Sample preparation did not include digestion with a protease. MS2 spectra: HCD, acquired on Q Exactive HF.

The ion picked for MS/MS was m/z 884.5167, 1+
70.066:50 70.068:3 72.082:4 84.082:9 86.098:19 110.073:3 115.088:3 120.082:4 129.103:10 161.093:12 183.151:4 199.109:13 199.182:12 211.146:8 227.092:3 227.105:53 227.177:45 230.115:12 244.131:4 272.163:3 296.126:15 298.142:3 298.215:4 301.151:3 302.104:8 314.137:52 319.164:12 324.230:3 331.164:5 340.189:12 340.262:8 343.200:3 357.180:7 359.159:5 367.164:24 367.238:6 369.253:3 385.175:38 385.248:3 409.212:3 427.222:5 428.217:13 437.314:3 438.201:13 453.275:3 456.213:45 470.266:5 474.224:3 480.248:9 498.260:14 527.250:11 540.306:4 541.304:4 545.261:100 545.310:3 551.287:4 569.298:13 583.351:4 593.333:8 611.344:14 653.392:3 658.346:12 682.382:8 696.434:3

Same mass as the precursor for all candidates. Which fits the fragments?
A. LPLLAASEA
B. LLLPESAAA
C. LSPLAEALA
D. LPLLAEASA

B, that is, LLLPESAAA.

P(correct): 99%
Matched peaks: 70.07 Imm-P, 86.10 Imm-L/I, 161.09 y2, 199.18 a2, 227.18 b2, 230.12 SAA internal, 296.13 PES-H2O internal, 301.15 y4-H2O, 314.14 PES internal, 319.16 y4, 324.23 LLP internal, 340.19 LPE internal, 340.26 b3, 359.16 ESAA internal, 385.18 PESA internal, 427.22 LPES internal, 437.31 b4, 453.28 LLPE internal, 456.21 PESAA internal, 527.25 y6-H2O, 545.26 y6, 653.39 b6, 658.35 y7